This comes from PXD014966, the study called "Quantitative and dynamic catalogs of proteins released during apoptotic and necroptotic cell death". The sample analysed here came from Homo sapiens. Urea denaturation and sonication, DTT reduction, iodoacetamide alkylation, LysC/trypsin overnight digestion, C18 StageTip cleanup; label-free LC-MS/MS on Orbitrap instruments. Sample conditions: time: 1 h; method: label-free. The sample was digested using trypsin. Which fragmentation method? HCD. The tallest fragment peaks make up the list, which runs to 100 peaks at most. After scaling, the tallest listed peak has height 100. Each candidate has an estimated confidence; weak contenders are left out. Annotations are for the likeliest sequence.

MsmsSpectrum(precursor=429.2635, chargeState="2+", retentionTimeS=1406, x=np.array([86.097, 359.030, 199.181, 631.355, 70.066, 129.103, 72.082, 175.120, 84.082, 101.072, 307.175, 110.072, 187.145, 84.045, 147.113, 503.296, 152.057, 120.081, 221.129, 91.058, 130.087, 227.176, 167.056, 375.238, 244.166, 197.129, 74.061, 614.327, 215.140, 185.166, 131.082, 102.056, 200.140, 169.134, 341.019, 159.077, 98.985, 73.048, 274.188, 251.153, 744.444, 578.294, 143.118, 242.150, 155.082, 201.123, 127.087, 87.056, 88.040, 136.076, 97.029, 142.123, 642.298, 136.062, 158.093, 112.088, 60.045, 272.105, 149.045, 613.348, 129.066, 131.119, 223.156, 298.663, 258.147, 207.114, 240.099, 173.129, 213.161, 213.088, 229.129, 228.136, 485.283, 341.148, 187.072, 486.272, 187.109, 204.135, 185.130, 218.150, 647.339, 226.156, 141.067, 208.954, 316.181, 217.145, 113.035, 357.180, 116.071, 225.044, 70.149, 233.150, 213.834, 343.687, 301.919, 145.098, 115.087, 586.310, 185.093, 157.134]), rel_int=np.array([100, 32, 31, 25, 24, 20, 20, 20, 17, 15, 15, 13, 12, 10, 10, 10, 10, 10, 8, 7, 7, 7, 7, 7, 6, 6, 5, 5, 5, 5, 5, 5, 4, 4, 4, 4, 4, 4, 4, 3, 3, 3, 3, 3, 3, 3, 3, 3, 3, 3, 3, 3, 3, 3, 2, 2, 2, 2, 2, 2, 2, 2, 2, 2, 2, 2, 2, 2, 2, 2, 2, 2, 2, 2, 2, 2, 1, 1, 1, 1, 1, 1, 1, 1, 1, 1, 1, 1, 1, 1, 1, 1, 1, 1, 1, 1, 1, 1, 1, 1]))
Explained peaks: 86.097 = immonium L/I; 199.181 = a2; 631.355 = y5; 72.082 = immonium V; 175.120 = y1; 101.072 = immonium Q; 307.175 = y5-H2O²⁺; 84.045 = immonium Q-NH3; 503.296 = y4; 227.176 = b2; 375.238 = y3; 74.061 = immonium T; 614.327 = y5-NH3; 274.188 = y2; 744.444 = y6; 242.150 = internal-LQ; 201.123 = internal-TV; 158.093 = y1-NH3; 112.088 = immonium R-NH3; 613.348 = y5-H2O; 173.129 = internal-TV-CO; 485.283 = y4-H2O; 486.272 = y4-NH3; 316.181 = y5²⁺
Top hit: LLQQTVR, near certain
Share of listed intensity explained: 47% | Precursor neutral mass: 856.512 Da